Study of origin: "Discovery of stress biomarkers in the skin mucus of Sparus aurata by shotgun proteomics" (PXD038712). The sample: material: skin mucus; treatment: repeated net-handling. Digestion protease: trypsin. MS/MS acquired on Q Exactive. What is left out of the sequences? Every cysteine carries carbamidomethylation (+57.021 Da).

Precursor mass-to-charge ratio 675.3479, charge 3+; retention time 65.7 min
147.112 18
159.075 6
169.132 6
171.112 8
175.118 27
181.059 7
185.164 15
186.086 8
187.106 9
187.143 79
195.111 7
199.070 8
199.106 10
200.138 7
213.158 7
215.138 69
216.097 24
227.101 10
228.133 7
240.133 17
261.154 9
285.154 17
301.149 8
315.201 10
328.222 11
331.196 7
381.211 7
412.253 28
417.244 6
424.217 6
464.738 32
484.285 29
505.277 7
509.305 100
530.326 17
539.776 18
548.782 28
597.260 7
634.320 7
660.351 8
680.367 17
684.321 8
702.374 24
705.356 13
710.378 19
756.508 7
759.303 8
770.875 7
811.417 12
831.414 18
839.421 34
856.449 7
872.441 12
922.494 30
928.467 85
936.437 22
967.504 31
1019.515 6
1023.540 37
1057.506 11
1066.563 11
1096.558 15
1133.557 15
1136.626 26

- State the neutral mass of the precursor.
  2023.022 Da = 3 × (m/z − 1.00728).

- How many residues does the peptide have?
  A total of 17 residues.

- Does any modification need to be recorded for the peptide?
  No, none.

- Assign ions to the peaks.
  175.118 y_1, 417.244 y_3, 530.326 y_4, 702.374 y_6, 831.414 y_7, 928.467 y_8, 464.738 y_8(2+), 1057.506 y_9, 770.875 y_13(2+), 213.158 b_2, 484.285 b_4, 710.378 b_6, 839.421 b_7, 1096.558 b_9, 548.782 b_9(2+), 539.776 b_9-H2O(2+), 185.164 a_2

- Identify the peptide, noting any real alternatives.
  VLRDPEEKEPEGDILER [confident]
Probably mixed in: TLLTGENIPPPAK (2+), giving 147.112 y_1, 215.138 b_2, 315.201 y_3, 328.222 b_3, 412.253 y_4, 509.305 y_5, 922.494 y_9, 1023.540 y_10, 1136.626 y_11